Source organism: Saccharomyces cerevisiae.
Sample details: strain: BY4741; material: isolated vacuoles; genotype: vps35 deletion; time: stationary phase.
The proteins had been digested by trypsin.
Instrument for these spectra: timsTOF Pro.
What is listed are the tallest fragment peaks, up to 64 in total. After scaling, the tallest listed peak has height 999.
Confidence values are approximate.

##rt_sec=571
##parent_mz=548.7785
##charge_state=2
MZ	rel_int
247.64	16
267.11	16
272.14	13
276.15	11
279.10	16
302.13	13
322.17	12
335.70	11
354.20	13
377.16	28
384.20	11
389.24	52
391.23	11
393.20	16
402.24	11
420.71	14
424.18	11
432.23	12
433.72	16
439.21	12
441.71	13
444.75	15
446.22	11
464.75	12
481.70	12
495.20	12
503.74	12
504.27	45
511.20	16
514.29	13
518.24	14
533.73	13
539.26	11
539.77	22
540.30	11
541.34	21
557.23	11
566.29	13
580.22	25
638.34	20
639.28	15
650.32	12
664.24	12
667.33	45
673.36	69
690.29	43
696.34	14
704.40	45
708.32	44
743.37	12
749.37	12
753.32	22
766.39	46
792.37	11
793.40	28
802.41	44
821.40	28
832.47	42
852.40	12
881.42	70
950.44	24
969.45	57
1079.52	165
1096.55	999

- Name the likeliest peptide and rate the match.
  KSDVYDLEK - very strong

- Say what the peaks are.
  y2 276.15
y3 389.24
y4 504.27
precursor-H2O^2 539.77
y5 667.33
b6 708.32
y6-NH3 749.37
y6 766.39
a7 793.40
b7 821.40
y7 881.42
b8 950.44
precursor 1096.55

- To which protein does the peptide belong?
  Mannosyl phosphorylinositol ceramide synthase SUR1 (SUR1, P33300), residues 361 to 369.